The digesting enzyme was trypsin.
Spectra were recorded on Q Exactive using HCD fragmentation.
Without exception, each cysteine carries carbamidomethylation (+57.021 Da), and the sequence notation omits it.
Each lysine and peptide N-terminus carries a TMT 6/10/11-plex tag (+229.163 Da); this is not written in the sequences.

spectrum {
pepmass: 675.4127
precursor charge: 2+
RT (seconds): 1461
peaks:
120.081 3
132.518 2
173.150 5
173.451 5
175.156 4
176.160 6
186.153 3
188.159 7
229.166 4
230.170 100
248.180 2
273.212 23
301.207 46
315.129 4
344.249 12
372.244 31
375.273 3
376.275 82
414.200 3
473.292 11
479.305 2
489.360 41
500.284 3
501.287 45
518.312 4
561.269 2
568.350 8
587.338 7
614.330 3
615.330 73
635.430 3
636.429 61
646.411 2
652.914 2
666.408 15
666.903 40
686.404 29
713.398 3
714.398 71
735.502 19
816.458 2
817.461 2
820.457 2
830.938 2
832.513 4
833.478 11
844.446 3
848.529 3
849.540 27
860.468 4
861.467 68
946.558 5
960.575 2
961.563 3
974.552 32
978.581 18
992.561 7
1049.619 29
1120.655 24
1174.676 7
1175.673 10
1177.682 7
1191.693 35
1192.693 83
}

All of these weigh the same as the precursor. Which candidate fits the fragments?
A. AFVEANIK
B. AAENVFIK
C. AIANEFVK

B, namely AAENVFIK.

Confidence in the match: firm
Marked peaks: imm(F) 120.081, tag ion 230.170, a1 273.212, b1 301.207, int. AEN 315.129, a2 344.249, b2 372.244, y1 376.275, int. AENV 414.200, a3 473.292, y2 489.360, b3 501.287, a4 587.338, b4 615.330, y3 636.429, p-H2O²⁺ 666.408, p-NH3²⁺ 666.903, a5 686.404, b5 714.398, y4 735.502, y5-NH3 832.513, a6 833.478, b6-NH3 844.446, y5 849.540, b6 861.467, a7 946.558, y6-H2O 960.575, y6-NH3 961.563, b7 974.552, y6 978.581, y7 1049.619